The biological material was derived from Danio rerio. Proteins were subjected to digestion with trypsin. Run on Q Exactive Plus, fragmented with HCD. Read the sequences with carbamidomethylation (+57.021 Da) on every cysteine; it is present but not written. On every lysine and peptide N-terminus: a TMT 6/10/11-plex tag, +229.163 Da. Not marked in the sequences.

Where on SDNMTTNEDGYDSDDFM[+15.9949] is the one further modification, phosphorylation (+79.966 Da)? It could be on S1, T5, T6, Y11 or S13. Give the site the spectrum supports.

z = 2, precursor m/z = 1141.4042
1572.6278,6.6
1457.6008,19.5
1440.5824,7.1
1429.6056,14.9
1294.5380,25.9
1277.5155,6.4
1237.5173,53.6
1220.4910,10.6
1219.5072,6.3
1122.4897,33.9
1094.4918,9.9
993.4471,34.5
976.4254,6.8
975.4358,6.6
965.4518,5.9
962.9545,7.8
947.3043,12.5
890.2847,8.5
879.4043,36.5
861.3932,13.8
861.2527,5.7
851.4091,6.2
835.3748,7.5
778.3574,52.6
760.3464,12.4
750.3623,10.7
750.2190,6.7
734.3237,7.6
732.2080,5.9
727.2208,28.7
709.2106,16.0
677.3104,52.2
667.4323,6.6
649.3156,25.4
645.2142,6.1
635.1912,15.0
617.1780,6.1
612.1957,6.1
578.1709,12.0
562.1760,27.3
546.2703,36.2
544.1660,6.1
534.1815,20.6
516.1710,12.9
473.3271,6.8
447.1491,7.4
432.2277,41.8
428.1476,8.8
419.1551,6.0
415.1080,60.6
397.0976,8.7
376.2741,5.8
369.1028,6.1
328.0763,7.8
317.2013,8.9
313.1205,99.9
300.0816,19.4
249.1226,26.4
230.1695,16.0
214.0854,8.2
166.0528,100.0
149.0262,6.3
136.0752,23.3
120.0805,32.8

SDNMTTNEDGYDS[+79.9663]DDFM[+15.9949], modified at S13. It is S13, and not Y11, that fits b11 at 1457.6008 and b12 at 1572.6278. Supporting ion data: b6 at 879.4043, b7 at 993.4471 and b9 at 1237.5173. Fit: S13, not T6. When tested against b5 at 778.3574, b6 at 879.4043 and b9 at 1237.5173, the placement at S13 holds and the placement at T5 does not.

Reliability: 0.99
Matched peaks: 166.05 -> y1 | 313.12 -> y2 | 428.15 -> y3 | 317.20 -> b1 | 432.23 -> b2 | 546.27 -> b3 | 677.31 -> b4 | 778.36 -> b5 | 879.40 -> b6 | 993.45 -> b7 | 1122.49 -> b8 | 1237.52 -> b9 | 1294.54 -> b10 | 1457.60 -> b11 | 1572.63 -> b12 | 249.12 -> y2-CH4SO | 612.20 -> y5-H3PO4 | 727.22 -> y6-H3PO4 | 890.28 -> y7-H3PO4 | 947.30 -> y8-H3PO4 | 760.35 -> b5-H2O | 861.39 -> b6-H2O | 975.44 -> b7-H2O | 976.43 -> b7-NH3 | 1219.51 -> b9-H2O | 1220.49 -> b9-NH3 | 1277.52 -> b10-NH3 | 1440.58 -> b11-NH3 | 649.32 -> a4 | 750.36 -> a5 | 851.41 -> a6 | 965.45 -> a7 | 1094.49 -> a8 | 1429.61 -> a11 | 120.08 -> imm(F) | 136.08 -> imm(Y) | 230.17 -> whole tag